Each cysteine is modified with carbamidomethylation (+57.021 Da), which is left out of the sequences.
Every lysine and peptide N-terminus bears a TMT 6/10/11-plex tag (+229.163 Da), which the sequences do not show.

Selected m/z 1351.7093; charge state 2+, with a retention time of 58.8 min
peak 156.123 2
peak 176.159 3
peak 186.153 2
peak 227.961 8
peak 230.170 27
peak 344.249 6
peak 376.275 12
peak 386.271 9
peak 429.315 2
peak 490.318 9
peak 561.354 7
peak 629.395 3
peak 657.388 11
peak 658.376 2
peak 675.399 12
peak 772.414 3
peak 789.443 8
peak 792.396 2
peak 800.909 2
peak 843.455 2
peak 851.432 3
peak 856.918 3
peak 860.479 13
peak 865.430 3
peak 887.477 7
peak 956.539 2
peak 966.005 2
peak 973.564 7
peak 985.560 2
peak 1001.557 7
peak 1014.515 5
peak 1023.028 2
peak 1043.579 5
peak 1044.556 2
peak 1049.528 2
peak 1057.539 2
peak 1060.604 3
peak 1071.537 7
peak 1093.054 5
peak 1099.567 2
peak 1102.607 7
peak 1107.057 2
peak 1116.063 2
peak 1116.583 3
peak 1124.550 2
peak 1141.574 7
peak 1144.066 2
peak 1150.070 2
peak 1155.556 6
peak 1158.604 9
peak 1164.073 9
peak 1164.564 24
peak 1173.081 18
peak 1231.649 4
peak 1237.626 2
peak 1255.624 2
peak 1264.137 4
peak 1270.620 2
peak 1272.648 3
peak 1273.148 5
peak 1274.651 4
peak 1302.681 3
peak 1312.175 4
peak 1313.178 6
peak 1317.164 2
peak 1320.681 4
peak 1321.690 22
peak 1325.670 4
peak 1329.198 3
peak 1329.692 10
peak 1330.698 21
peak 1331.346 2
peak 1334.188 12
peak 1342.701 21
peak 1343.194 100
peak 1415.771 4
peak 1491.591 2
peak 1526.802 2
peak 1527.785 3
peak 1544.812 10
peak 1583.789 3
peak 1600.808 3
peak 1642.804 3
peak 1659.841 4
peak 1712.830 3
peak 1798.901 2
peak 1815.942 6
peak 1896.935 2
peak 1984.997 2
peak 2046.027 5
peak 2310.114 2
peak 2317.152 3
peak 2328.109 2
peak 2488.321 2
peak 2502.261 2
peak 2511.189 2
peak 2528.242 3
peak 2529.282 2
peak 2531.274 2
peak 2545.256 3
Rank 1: RAAETERDELAEEIANNANK
Estimated confidence: very strong, 99%
Modifications: only the fixed ones | Monoisotopic mass: 2701.4037 Da | Error: +0.1 ppm | Backbone bonds with an ion: 16 of 19 | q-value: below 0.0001 | Neutral mass: 2701.404 Da
Assignments:
  1343.194 precursor-NH3++
  230.170 tag ion
  1342.701 precursor-H2O++
  860.479 y6
  675.399 y4
  376.275 y1
  657.388 b4
  1544.812 y12
  1158.604 b8
  386.271 b1
  490.318 y2
  1164.073 b19++
  789.443 y5
  1141.574 b8-NH3
  973.564 y7
  561.354 y3
  1102.607 y8
  887.477 b6
  1071.537 b17++
  1815.942 y14
  1155.556 b19-NH3++
  1043.579 b7
  1014.515 b16++
  2046.027 y16
  1659.841 y13
  1415.771 y11
  1231.649 y9
  865.430 b13++
  772.414 y5-NH3
  856.918 b13-NH3++
  1302.681 y10
  1712.830 b13-NH3
  1527.785 y12-NH3
  1642.804 y13-NH3
  629.395 a4
  1583.789 b12-NH3
  2317.152 y19
  1600.808 b12
  1107.057 b18++
  1798.901 y14-NH3
  1526.802 y12-H2O
  956.539 y7-NH3
  1270.620 b9-NH3
  2310.114 b19-NH3
  843.455 y6-NH3
  1150.070 y19-H2O++
  792.396 b12-NH3++
  658.376 y4-NH3
  800.909 b12++
  1896.935 b15-NH3
  429.315 a2

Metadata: The biological material was derived from Drosophila melanogaster. The sample: material: embryos; time: 18-24 h after egg laying; extract: anti-HA immunoprecipitation; mixed conditions: BRWD3-HA IP and Oregon-R control IP, 3 replicates each. Enzymatic digestion was performed using trypsin. MS2 spectra: HCD, acquired on Orbitrap Fusion.